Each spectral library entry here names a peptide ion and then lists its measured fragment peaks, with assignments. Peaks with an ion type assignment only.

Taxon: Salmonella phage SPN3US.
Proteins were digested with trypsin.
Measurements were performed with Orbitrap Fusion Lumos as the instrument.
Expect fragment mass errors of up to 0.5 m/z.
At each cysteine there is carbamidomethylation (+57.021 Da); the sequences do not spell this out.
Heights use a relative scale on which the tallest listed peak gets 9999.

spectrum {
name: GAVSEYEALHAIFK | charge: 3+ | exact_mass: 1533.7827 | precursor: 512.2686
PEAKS
- 101.17 (1470) = a2
- 120.19 (1721) = immonium F
- 129.15 (3972) = b2 or y1-H2O
- 136.17 (3564) = immonium Y
- 147.19 (2225) = y1
- 228.21 (1863) = b3
- 294.21 (3525) = y2
- 407.24 (1335) = y3
- 464.83 (997) = y8^2
- 478.28 (2423) = y4
- 506.31 (909) = precursor-H2O^3
- 546.38 (6284) = y9^2
- 610.78 (1736) = y10^2
- 615.32 (3584) = y5
- 654.41 (9999) = y11^2
- 703.93 (1534) = y12^2
- 728.37 (2729) = y6
- 799.42 (4777) = y7
- 800.41 (983) = y7 isotope
- 928.45 (3513) = y8
- 929.43 (782) = y8 isotope
- 1091.47 (2888) = y9
- 1092.44 (893) = y9 isotope
}
Conf.: 0.99

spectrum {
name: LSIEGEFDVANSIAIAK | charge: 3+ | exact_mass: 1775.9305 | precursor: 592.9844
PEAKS
- 120.11 (5078) = immonium F
- 147.09 (2413) = y1
- 173.13 (2391) = a2
- 201.07 (2910) = b2
- 218.25 (3017) = y2
- 296.18 (3115) = b3-H2O
- 331.22 (2237) = y3
- 385.27 (1570) = y8-H2O^2 or y4-NH3
- 402.21 (4707) = y4
- 443.21 (3227) = b4
- 446.19 (1305) = b8^2
- 515.32 (3142) = y5
- 516.16 (1395) = y5 isotope
- 575.28 (1578) = y11^2
- 584.28 (1766) = y6-H2O
- 602.30 (4675) = y6
- 629.20 (2127) = b6
- 716.34 (9999) = y7
- 717.33 (1418) = y7 isotope
- 770.37 (2741) = y8-NH3
- 787.35 (9413) = y8
- 788.35 (2151) = y8 isotope
- 886.47 (4714) = y9
- 891.33 (7197) = b8
- 892.27 (1374) = b8 isotope
- 1001.47 (1544) = y10
}
Conf.: 0.99

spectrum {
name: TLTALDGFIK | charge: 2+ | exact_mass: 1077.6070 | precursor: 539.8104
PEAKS
- 120.21 (1313) = immonium F
- 129.15 (822) = y1-H2O
- 147.18 (979) = y1
- 187.23 (9999) = a2
- 215.16 (2773) = b2
- 243.13 (337) = y2-NH3
- 260.19 (693) = y2
- 298.27 (658) = b3-H2O
- 316.26 (401) = b3
- 369.24 (406) = b4-H2O
- 464.29 (1454) = y4
- 500.36 (729) = b5
- 530.76 (888) = precursor-H2O^2
- 579.31 (1222) = y5
- 692.35 (2053) = y6
- 763.40 (1782) = y7
- 864.40 (6259) = y8
- 865.41 (442) = y8 isotope
}
Conf.: 0.99

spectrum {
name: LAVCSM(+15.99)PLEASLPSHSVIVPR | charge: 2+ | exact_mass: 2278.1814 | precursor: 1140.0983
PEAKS
- 110.02 (691) = immonium H
- 175.08 (1346) = y1
- 185.20 (1227) = b2
- 272.19 (5307) = y2
- 284.14 (921) = b3
- 371.19 (2496) = y3
- 444.22 (931) = b4
- 484.28 (1562) = y4
- 583.25 (952) = y5
- 650.31 (641) = a6
- 670.34 (2090) = y6
- 678.26 (618) = b6
- 801.50 (888) = y15^2
- 807.40 (578) = y7
- 875.01 (608) = y16^2
- 894.59 (601) = y8
- 991.54 (9999) = y9
- 992.56 (920) = y9 isotope
- 1104.61 (1476) = y10
- 1131.06 (832) = precursor-H2O^2
- 1191.58 (2741) = y11
- 1262.69 (2162) = y12
- 1391.61 (819) = y13
- 1601.75 (1802) = y15
}
Conf.: 0.99

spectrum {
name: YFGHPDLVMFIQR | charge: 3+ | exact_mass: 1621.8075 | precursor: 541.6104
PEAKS
- 104.19 (2510) = immonium M
- 110.17 (3246) = immonium H
- 120.19 (7014) = immonium F
- 136.20 (9999) = immonium Y
- 175.19 (4280) = y1
- 282.25 (3912) = y4^2
- 303.18 (2703) = y2
- 416.30 (6295) = y3
- 505.18 (2329) = b4
- 563.31 (8178) = y4
- 564.31 (2479) = y4 isotope
- 694.27 (8030) = y5
- 695.31 (3269) = y5 isotope
- 717.26 (1795) = b6
- 830.32 (3883) = b7
- 929.29 (1931) = b8
}
Conf.: 0.99